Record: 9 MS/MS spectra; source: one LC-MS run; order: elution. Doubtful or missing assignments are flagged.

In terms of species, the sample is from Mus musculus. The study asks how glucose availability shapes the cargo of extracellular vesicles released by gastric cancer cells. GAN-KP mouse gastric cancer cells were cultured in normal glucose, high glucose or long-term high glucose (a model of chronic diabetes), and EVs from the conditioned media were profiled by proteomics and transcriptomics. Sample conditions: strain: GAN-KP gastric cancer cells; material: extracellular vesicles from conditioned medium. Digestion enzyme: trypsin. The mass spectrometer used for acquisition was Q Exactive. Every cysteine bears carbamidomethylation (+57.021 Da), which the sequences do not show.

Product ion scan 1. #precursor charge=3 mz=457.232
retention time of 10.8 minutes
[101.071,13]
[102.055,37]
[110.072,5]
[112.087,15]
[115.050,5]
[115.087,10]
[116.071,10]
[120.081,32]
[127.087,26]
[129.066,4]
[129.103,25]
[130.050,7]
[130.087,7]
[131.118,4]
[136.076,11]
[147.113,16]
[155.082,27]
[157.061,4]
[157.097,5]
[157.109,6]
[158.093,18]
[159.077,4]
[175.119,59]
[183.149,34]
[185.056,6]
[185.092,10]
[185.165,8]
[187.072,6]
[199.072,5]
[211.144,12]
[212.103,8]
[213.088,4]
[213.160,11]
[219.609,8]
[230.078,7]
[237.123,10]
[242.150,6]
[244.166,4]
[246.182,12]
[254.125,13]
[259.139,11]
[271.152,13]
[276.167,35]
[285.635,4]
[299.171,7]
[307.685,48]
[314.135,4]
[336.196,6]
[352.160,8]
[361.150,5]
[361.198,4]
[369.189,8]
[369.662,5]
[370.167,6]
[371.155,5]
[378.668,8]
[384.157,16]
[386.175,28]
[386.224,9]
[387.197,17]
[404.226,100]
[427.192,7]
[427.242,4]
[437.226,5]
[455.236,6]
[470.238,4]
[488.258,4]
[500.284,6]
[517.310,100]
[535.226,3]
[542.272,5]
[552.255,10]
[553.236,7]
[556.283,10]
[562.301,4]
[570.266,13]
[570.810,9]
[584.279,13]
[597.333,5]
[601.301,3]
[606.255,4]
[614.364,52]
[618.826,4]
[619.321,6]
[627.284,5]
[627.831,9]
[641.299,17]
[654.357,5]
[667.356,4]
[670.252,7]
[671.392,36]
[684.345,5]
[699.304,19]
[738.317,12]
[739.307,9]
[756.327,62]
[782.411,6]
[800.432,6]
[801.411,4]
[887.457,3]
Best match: unidentified
Measured neutral mass: 1368.674 Da

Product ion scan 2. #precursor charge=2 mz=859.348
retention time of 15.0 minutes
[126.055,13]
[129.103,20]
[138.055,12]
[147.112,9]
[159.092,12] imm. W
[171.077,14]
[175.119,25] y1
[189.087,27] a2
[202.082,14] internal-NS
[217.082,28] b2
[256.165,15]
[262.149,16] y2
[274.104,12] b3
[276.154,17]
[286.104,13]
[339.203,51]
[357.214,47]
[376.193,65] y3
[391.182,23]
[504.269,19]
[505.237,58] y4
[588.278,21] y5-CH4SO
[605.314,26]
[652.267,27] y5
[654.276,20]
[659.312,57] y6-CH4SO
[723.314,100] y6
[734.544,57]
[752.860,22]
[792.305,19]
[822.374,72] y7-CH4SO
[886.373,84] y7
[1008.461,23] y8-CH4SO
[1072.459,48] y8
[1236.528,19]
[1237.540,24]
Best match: SEGGSGGNWYAM(+15.99)ENSR, 99%
Modified residues: oxidation on M12; Measured neutral mass: 1716.681 Da

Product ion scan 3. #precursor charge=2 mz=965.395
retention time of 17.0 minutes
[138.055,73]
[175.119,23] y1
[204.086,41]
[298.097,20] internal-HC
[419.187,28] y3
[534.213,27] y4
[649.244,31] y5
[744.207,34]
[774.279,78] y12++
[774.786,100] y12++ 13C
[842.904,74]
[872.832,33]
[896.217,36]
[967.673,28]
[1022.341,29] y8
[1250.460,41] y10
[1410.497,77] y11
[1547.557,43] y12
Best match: VSPVHCLDEEDDDEDR, 99%
Modified residues: only the fixed ones; Measured neutral mass: 1928.775 Da

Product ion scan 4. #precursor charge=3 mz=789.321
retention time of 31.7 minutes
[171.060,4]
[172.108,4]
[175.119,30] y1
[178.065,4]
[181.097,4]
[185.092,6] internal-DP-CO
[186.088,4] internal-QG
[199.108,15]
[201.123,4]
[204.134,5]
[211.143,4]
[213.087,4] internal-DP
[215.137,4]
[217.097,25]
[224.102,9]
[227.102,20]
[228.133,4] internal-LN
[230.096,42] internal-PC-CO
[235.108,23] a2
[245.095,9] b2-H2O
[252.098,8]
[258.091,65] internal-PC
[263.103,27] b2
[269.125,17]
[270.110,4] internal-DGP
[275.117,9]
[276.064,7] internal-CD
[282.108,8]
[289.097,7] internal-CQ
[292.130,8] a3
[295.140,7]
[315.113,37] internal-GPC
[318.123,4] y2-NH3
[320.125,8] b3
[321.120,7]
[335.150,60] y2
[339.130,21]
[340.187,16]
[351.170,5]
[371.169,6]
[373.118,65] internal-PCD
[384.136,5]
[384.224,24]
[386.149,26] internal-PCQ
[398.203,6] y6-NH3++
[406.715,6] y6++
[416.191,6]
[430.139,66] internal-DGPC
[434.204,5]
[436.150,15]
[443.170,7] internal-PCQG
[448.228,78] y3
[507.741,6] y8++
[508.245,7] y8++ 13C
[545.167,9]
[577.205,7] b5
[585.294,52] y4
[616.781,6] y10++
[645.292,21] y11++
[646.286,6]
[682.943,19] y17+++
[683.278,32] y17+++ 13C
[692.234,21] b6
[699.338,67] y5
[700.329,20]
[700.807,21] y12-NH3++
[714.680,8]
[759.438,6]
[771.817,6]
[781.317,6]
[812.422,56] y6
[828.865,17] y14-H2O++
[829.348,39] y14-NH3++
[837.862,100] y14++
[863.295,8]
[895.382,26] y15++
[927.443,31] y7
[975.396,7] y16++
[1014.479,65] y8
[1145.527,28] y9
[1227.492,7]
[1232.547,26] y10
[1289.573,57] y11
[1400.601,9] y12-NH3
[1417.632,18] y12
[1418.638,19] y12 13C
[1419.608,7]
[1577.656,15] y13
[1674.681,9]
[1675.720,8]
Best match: FDGPCDPCQGSMSDLNHICR, 99%
Modified residues: only the fixed ones; Measured neutral mass: 2364.941 Da

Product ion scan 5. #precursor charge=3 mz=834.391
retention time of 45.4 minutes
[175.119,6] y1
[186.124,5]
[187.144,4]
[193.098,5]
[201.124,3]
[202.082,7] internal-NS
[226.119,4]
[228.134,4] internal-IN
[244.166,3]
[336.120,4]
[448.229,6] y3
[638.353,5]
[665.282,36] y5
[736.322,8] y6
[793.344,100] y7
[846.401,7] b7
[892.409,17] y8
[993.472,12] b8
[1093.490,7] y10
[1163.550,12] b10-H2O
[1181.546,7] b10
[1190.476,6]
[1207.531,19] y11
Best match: KLWSSEDFSTINSNVGAGCWSR, 99%
Modified residues: only the fixed ones; Measured neutral mass: 2500.151 Da

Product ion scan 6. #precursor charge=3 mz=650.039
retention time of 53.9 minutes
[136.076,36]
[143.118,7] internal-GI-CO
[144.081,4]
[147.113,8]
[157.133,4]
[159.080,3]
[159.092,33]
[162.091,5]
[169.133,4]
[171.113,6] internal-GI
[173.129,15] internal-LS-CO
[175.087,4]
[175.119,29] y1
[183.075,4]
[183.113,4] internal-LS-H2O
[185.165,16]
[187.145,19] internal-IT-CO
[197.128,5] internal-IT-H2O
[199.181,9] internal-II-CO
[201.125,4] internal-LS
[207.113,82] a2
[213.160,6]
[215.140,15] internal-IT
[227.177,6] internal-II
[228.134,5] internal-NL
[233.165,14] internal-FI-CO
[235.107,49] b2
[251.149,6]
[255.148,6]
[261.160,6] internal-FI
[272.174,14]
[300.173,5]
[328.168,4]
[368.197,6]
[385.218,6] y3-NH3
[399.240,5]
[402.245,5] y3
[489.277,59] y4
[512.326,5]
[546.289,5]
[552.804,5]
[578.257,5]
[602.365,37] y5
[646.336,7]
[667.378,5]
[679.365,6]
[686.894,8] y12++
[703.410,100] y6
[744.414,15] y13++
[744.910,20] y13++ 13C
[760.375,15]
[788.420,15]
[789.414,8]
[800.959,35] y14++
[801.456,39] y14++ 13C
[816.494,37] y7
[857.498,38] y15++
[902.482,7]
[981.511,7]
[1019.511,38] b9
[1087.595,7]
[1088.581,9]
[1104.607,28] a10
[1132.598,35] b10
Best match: SFIIDRETGIITLSNLR, 99%
Modified residues: none; Measured neutral mass: 1947.095 Da

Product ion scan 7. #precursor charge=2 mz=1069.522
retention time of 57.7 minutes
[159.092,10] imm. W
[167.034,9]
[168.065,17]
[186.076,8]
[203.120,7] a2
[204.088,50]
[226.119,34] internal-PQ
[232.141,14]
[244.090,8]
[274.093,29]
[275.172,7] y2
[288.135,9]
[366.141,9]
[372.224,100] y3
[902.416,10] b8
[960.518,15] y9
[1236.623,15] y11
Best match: VMAGDEWLFEGPGTYIPQK, 60%
Measured neutral mass: 2137.029 Da

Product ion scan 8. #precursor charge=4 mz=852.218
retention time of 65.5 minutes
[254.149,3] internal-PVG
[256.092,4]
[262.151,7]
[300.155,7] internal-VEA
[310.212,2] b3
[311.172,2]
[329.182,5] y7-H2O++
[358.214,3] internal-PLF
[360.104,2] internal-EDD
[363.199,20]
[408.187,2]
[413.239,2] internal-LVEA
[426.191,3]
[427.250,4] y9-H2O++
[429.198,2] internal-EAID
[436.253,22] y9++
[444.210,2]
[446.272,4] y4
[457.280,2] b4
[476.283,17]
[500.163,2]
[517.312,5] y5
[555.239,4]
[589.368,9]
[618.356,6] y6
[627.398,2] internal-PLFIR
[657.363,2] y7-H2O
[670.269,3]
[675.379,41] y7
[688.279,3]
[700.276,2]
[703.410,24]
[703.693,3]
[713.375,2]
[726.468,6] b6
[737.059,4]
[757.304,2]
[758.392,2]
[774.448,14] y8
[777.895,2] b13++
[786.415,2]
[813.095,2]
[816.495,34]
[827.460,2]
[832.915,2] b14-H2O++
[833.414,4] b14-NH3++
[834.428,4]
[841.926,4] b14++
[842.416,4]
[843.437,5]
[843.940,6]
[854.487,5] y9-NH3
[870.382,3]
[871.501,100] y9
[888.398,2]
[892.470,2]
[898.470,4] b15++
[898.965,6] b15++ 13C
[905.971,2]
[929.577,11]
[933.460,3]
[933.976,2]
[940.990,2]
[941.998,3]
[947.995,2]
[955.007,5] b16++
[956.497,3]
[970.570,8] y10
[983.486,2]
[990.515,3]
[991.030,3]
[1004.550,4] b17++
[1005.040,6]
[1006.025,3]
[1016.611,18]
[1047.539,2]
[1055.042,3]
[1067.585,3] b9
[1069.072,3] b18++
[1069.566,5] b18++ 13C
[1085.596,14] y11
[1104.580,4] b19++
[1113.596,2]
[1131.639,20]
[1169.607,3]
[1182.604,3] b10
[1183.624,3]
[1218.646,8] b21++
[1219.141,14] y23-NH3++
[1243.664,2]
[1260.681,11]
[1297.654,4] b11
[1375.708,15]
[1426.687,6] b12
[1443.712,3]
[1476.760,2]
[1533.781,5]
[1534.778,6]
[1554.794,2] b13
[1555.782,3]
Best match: VPLFIRPEDDDEKQLLVEAIDVPVGTATLGR, 99%
Modified residues: none; Measured neutral mass: 3404.843 Da

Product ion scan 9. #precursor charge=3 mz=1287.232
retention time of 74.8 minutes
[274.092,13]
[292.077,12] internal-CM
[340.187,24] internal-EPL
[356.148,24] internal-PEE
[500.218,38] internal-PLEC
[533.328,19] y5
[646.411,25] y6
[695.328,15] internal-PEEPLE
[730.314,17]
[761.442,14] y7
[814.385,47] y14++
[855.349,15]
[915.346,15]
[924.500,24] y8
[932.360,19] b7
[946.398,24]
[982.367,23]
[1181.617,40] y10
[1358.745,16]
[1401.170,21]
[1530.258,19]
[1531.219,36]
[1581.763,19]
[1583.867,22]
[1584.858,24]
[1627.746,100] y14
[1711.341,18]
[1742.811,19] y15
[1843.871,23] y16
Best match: WYTSYACPEEPLECMVTDPSMMEQYDLSSLVK, 90%
Modified residues: only the fixed ones; Measured neutral mass: 3858.674 Da